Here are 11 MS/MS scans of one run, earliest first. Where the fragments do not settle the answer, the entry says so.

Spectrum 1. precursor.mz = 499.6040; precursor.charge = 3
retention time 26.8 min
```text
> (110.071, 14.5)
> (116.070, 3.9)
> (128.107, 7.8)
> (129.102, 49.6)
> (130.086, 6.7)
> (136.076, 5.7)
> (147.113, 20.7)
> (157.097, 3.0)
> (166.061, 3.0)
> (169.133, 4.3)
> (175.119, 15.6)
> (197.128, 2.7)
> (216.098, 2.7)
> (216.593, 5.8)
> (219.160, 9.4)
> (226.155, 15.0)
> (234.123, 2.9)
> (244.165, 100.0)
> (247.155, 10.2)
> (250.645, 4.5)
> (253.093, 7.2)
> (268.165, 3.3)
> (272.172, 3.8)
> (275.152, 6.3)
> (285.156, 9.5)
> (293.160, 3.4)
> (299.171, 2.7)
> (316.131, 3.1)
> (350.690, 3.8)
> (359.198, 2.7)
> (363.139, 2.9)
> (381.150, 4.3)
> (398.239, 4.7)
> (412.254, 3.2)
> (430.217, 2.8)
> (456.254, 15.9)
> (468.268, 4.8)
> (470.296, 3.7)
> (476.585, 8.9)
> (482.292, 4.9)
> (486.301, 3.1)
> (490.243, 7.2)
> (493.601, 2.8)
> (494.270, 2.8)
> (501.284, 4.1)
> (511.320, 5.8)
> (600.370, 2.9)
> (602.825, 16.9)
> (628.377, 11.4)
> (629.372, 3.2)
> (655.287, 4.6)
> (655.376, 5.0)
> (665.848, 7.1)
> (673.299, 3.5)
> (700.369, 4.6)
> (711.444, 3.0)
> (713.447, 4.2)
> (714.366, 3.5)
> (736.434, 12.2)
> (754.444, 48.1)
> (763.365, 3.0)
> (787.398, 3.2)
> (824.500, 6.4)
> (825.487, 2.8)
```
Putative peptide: [Acetyl]-IHHDQPVKPLDR, probability 60%; else something unlisted, probability 40%
Annotation:
110.071 → imm. H
128.107 → a1
175.119 → y1
250.645 → y4 2+
275.152 → b2-H2O
293.160 → b2
430.217 → b3
468.268 → y8-NH3 2+
493.601 → p-H2O 3+
602.825 → y10 2+
628.377 → y5
673.299 → b5
824.500 → y7

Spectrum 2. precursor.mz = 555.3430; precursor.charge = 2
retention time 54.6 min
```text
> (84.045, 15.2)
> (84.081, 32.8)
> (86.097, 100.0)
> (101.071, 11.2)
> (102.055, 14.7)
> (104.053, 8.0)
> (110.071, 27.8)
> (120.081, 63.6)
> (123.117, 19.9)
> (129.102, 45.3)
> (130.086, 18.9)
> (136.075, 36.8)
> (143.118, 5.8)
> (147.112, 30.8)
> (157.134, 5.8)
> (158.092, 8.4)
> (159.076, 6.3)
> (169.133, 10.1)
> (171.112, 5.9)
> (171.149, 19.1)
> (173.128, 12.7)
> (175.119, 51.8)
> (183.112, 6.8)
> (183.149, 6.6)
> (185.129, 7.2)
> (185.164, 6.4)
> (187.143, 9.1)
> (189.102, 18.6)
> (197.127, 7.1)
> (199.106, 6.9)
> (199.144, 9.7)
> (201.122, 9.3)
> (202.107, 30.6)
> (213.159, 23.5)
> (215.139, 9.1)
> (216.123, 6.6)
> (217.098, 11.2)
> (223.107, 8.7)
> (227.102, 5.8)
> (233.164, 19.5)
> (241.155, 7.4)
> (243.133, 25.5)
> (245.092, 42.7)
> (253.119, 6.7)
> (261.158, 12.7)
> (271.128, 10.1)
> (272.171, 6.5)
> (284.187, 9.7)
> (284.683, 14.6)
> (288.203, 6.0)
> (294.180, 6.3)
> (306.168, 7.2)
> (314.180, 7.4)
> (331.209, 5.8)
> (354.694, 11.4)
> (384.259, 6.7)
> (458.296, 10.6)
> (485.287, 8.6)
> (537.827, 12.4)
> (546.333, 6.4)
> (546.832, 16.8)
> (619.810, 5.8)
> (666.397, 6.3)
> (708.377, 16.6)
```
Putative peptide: [Acetyl]-RGSPLLIGVR, probability 30%; else something unlisted, probability 70%
Annotation:
86.097 → imm. L/I
158.092 → y1-NH3
175.119 → y1
314.180 → y3-NH3
331.209 → y3
384.259 → y7 2+
546.333 → p-H2O 2+
546.832 → p-NH3 2+
666.397 → b6

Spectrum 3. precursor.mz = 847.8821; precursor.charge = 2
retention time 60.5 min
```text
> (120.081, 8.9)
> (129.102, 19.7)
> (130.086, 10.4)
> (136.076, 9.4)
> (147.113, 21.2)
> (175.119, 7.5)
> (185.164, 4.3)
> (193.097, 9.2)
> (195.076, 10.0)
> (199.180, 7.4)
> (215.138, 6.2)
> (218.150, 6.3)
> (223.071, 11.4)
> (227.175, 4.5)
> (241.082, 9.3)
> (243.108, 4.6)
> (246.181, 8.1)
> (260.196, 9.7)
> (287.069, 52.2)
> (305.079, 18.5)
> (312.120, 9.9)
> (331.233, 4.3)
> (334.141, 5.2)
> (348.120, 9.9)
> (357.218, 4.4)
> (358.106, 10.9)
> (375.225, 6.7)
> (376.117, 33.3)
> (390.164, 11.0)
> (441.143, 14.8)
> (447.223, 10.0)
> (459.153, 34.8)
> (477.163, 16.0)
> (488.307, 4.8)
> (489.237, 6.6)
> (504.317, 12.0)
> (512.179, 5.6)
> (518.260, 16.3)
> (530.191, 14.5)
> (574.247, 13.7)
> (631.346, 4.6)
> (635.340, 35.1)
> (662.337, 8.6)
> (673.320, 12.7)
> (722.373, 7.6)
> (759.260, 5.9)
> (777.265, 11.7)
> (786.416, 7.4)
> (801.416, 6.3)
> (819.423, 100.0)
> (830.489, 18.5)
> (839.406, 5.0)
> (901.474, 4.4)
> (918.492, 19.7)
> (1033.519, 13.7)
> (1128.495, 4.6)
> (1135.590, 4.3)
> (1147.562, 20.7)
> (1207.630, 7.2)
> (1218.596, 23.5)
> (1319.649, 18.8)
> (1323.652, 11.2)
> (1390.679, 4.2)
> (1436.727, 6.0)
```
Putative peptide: [Acetyl]-M[Oxidation]DATANDVPSPYEVK, probability 70%; else something unlisted, probability 30%
Annotation:
129.102 → y1-H2O
130.086 → y1-NH3
136.076 → imm. Y
147.113 → y1
241.082 → b2-CH4SO
246.181 → y2
287.069 → b2-H2O
305.079 → b2
312.120 → b3-CH4SO
348.120 → a3
358.106 → b3-H2O
375.225 → y3
376.117 → b3
390.164 → PYE internal
459.153 → b4-H2O
477.163 → b4
489.237 → PYEV internal
530.191 → b5-H2O
574.247 → PSPYE internal
635.340 → y5
673.320 → PSPYEV internal
722.373 → y6
759.260 → b7-H2O
777.265 → b7
801.416 → y7-H2O
819.423 → y7
918.492 → y8
1033.519 → y9
1147.562 → y10
1218.596 → y11
1319.649 → y12
1390.679 → y13

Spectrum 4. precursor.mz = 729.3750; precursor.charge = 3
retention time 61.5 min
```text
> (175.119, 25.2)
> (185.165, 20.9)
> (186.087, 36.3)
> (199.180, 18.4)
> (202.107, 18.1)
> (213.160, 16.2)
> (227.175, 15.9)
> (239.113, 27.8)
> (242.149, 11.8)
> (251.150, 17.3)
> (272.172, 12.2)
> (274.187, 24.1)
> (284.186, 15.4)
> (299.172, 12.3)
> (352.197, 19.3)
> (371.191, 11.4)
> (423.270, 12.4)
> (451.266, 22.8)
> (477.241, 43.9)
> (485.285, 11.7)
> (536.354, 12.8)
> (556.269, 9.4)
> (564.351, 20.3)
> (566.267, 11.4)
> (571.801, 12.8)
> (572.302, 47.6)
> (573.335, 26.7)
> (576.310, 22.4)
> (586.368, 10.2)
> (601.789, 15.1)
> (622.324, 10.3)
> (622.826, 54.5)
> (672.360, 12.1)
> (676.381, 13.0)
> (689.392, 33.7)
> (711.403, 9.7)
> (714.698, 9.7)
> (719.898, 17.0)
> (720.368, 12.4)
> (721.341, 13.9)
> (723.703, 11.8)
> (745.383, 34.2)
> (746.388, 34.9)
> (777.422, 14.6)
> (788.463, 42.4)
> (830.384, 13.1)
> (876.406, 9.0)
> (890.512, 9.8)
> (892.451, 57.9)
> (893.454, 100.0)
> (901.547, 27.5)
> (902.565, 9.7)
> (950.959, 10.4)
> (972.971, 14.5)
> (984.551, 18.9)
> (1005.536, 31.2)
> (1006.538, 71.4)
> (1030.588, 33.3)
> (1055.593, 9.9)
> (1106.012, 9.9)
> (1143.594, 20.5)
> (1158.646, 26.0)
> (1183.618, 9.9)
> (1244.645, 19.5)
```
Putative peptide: KILATPPQEDAPSVDIANIR, carrying a calcium ion in place of two protons (+37.947 Da) at an undetermined site, probability 30%; else something unlisted, probability 70%
Annotation:
175.119 → y1
566.267 → b10 2+
586.368 → y5
601.789 → b11 2+
723.703 → p-NH3 3+
830.384 → y15 2+
972.971 → y18 2+
984.551 → y9
1055.593 → y10

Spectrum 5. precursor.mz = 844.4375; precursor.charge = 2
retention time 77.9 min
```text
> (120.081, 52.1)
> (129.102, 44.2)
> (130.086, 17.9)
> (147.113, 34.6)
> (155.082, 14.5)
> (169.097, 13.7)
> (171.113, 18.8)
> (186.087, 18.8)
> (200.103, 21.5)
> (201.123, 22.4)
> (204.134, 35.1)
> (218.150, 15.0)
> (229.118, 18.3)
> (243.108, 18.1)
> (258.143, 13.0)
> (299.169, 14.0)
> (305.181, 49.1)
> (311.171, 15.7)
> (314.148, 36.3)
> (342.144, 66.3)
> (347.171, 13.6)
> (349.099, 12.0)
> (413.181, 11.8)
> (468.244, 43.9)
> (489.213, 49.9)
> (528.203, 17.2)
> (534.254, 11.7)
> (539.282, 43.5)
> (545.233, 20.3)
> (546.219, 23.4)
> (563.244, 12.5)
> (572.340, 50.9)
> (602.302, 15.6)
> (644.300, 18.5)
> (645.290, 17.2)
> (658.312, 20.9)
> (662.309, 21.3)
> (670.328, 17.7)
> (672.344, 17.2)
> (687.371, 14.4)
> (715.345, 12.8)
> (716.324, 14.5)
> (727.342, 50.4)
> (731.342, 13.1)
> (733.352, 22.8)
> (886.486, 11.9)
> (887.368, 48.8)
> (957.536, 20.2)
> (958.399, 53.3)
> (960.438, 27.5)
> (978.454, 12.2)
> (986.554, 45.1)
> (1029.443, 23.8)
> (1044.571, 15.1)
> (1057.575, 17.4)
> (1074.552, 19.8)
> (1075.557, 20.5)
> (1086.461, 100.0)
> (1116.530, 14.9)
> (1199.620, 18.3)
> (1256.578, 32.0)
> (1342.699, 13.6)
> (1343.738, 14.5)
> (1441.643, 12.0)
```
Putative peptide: [Delta:H(2)C(2)]-EWFLEAAKDPSAVAK, probability 90%
Intensity explained: 33%
Order not shown by the fragments: E1-W2, A7-K8, P10-V13
Annotation:
120.081 → imm. F
129.102 → y1-H2O
130.086 → y1-NH3
147.113 → y1
201.123 → y2-NH3
218.150 → y2
258.143 → SAV internal
314.148 → a2
342.144 → b2
489.213 → b3
572.340 → y6
602.302 → b4
687.371 → y7
727.342 → b13-NH3 2+
731.342 → b5
886.486 → y9
957.536 → y10
1116.530 → b9

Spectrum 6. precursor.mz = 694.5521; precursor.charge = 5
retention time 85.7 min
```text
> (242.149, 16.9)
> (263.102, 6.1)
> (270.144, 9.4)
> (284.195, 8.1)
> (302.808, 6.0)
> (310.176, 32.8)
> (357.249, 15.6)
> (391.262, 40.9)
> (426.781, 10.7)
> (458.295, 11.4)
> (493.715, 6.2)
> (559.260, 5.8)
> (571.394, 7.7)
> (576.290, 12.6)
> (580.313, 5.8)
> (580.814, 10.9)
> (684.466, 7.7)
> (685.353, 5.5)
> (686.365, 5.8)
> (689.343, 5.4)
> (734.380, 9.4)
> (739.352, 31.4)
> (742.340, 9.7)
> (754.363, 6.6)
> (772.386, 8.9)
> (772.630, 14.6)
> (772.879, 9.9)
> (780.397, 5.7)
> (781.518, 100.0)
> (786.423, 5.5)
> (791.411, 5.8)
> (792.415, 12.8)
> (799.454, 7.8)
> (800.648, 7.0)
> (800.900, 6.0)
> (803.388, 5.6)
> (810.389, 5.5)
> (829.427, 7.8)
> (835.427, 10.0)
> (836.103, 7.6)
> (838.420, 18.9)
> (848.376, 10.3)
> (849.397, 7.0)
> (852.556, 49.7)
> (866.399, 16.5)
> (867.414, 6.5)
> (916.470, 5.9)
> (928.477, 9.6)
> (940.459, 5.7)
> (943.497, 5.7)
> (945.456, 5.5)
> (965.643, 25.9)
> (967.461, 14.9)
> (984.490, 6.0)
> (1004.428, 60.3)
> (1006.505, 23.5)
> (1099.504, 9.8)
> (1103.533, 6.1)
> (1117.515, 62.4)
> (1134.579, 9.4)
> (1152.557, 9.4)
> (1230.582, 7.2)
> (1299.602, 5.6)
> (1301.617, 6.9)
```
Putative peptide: [Acetyl]-NIIHGSDSVESAEKEIHLWFKPEELIDYK, probability 35%; else something unlisted, probability 65%
Annotation:
242.149 → a2
270.144 → b2
310.176 → y2
734.380 → y11 2+
792.415 → y19 3+
835.427 → y20 3+
866.399 → b8
867.414 → b16-H2O 2+
1006.505 → y8

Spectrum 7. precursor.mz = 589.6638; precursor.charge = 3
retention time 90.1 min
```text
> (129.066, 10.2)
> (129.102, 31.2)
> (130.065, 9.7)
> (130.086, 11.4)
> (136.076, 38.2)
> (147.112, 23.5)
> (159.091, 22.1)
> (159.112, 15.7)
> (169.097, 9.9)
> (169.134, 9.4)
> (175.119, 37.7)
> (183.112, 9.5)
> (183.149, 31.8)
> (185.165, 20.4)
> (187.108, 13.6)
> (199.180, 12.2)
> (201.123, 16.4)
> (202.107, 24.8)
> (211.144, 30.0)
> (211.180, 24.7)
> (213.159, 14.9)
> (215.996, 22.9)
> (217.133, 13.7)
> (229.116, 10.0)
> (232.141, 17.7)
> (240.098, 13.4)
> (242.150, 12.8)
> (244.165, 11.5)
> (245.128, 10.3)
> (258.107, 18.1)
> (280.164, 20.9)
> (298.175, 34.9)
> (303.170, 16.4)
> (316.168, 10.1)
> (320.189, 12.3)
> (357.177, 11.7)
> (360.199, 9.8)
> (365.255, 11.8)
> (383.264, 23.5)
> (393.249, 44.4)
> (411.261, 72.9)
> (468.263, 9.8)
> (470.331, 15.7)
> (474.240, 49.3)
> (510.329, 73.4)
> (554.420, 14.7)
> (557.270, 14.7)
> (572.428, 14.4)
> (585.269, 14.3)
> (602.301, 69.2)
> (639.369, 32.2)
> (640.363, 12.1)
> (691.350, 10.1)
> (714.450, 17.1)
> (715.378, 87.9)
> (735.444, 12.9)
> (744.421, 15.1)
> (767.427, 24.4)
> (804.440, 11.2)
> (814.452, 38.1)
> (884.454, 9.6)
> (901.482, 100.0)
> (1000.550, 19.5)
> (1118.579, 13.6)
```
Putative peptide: [Delta:H(2)C(2)]-LASIVEQVSVLQNQGR, probability 90%
Intensity explained: 67%
Protein match: Delta-1-pyrroline-5-carboxylate synthase (Aldh18a1, Q9Z110)
Location: 95-110
Order not shown by the fragments: L1-A2
Annotation:
159.112 → VS-CO internal
169.097 → VS-H2O internal
175.119 → y1
183.112 → SI-H2O internal
183.149 → a2
185.165 → IV-CO internal
187.108 → VS internal
201.123 → SI internal
211.144 → b2
213.159 → IV internal
229.116 → VE internal
232.141 → y2
240.098 → EQ-H2O internal
242.150 → LQ internal
258.107 → EQ internal
280.164 → b3-H2O
298.175 → b3
357.177 → VEQ internal
360.199 → y3
383.264 → a4
393.249 → b4-H2O
411.261 → b4
474.240 → y4
510.329 → b5
585.269 → y5-NH3
602.301 → y5
639.369 → b6
715.378 → y6
767.427 → b7
814.452 → y7
884.454 → y8-NH3
901.482 → y8
1000.550 → y9

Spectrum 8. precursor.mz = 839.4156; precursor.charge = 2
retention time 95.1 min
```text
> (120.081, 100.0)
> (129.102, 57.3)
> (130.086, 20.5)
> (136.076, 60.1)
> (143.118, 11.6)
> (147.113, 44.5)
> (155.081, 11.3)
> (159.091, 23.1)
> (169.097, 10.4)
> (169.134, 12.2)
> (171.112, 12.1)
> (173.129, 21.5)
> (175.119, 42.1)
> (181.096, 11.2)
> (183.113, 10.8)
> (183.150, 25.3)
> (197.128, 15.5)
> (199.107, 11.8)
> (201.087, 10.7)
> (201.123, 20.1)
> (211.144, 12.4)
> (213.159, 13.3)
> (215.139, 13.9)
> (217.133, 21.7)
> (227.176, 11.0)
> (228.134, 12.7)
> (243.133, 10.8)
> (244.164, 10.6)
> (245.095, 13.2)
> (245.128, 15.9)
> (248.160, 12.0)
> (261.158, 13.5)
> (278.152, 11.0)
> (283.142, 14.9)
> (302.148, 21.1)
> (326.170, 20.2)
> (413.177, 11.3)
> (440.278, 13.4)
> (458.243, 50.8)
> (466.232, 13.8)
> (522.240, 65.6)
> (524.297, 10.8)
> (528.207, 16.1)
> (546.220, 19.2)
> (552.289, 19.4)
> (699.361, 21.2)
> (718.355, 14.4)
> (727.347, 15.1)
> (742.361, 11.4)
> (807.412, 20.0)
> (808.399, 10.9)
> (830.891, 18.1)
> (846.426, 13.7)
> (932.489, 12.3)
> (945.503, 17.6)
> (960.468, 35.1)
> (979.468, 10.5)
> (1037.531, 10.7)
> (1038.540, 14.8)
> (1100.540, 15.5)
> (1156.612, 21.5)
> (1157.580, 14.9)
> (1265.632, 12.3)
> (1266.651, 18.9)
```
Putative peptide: [Delta:H(2)C(2)]-FAGLHFFNPVPM[Oxidation]MK, probability 80%; else [Delta:H(2)C(2)]-FAGLHFFNPVP[Oxidation]MMK, probability 5%; else something unlisted, probability 15%
Protein match: Hydroxyacyl-coenzyme A dehydrogenase, mitochondrial (Hadh, Q61425)
Location: 166-179
Annotation under the best match:
120.081 → imm. F
129.102 → y1-H2O
130.086 → y1-NH3
147.113 → y1
217.133 → a2
245.128 → b2
278.152 → y2
302.148 → b3
458.243 → y4-CH4SO
522.240 → y4
524.297 → a5
552.289 → b5
699.361 → b6
718.355 → y6
807.412 → p-CH4SO 2+
830.891 → p-NH3 2+
846.426 → b7
960.468 → b8
979.468 → y8

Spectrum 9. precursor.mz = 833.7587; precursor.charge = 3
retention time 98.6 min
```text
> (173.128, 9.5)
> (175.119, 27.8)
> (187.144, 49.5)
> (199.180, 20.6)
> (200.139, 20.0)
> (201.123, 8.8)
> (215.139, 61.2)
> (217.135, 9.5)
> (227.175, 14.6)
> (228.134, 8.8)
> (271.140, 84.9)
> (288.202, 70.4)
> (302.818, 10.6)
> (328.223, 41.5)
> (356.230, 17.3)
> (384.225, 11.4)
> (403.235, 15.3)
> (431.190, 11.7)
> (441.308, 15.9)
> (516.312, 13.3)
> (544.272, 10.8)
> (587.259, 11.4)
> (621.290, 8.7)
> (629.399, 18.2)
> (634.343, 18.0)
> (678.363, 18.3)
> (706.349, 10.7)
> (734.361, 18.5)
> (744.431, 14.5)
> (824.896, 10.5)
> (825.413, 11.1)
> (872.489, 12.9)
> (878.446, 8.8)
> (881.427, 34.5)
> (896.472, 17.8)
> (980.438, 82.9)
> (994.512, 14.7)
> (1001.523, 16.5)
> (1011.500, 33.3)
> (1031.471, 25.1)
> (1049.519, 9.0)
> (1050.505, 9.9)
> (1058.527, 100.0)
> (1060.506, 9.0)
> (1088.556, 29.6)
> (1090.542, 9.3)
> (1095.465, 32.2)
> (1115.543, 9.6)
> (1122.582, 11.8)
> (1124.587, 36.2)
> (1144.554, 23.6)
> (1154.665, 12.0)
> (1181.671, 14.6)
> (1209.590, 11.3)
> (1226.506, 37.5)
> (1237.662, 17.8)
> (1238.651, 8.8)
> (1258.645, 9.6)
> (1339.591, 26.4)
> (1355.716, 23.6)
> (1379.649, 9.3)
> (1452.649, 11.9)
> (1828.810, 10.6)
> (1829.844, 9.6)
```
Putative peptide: GVNLPNAEVDLPGLSEQDLLDLR with a sodium ion in place of a proton (+21.982 Da) (unlocalised), probability 90%
Protein match: Pyruvate kinase PKLR (Pklr, P53657)
Location: 251-273
Annotation:
175.119 → y1
271.140 → b3
288.202 → y2
356.230 → a4
384.225 → b4
403.235 → y3
516.312 → y4
629.399 → y5
678.363 → y12 2+
744.431 → y6
872.489 → y7
1001.523 → y8
1031.471 → b10
1049.519 → y19-H2O 2+
1058.527 → y19 2+
1088.556 → y9
1144.554 → b11
1258.645 → y11
1355.716 → y12

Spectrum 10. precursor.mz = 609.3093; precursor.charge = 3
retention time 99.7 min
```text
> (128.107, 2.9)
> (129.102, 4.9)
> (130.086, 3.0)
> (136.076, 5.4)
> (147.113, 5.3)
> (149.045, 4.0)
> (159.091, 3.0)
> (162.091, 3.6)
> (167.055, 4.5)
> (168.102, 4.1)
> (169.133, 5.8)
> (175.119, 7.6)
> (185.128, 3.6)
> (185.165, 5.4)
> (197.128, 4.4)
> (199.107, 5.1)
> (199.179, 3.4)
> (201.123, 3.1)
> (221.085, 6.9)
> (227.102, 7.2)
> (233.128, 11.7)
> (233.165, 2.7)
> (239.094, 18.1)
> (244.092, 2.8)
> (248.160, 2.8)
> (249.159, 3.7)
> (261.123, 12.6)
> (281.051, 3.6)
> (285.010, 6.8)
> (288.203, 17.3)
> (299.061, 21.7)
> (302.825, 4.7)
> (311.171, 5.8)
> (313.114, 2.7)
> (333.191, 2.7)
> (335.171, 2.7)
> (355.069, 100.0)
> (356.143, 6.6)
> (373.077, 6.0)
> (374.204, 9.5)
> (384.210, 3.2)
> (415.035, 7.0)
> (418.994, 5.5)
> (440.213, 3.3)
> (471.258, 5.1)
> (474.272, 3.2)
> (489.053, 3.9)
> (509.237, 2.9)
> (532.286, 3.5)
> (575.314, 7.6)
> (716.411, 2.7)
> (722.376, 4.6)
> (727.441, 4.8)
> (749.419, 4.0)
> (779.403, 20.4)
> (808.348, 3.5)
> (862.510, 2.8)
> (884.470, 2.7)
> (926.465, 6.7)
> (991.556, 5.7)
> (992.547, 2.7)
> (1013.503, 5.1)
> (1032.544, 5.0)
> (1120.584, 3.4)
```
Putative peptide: [Delta:H(2)C(2)]-AYLPVNESFGFTADLR, probability 85%; else something unlisted, probability 15%
Intensity explained: 28%
Protein match: Elongation factor 2 (Eef2, P58252)
Location: 786-801
Order not shown by the fragments: A1-Y2, V5-E7, A13-D14
Annotation:
136.076 → imm. Y
175.119 → y1
233.128 → a2
261.123 → b2
288.203 → y2
311.171 → PVN internal
374.204 → b3
440.213 → PVNE internal
471.258 → b4
474.272 → y4
575.314 → y5
722.376 → y6
779.403 → y7
926.465 → y8
1013.503 → y9

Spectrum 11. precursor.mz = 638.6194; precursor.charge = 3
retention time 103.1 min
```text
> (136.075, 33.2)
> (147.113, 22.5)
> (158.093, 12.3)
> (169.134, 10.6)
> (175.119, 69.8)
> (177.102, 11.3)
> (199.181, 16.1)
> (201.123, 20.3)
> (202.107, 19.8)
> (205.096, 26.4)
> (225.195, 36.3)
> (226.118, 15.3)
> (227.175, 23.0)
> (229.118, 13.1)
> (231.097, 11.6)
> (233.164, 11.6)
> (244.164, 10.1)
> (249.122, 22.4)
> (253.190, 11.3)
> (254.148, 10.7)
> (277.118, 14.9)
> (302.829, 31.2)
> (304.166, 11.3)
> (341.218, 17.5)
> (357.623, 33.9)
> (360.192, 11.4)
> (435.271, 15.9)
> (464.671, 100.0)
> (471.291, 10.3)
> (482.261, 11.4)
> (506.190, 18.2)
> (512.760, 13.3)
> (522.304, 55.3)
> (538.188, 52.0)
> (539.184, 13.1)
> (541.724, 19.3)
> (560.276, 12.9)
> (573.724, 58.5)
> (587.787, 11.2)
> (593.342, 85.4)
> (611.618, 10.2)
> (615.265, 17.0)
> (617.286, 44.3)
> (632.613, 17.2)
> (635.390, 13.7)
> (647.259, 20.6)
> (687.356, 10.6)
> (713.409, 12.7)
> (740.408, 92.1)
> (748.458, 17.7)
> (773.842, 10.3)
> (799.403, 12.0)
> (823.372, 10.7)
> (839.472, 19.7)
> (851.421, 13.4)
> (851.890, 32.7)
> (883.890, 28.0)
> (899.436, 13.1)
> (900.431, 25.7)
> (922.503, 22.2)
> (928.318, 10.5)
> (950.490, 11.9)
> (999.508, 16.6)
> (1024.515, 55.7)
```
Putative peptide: FGVEQDVDM[Oxidation]VFASFIR and a calcium ion in place of two protons (+37.947 Da), position not fixed by the fragments, probability 90%
Protein match: Pyruvate kinase PKM (Pkm, P52480)
Location: 231-246
Annotation:
158.093 → y1-NH3
175.119 → y1
177.102 → a2
205.096 → b2
304.166 → b3
435.271 → y3
522.304 → y4
593.342 → y5
617.286 → p-CH4SO 3+
632.613 → p-H2O 3+
740.408 → y6
839.472 → y7
851.890 → y15-CH4SO 2+
883.890 → y15 2+

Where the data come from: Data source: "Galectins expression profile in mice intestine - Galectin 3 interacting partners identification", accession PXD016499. The analysed material came from Mus musculus. Conditions of this sample: strain: C57BL/6; material: jejunum enterocytes. Proteolysis: trypsin. Acquired with HCD fragmentation.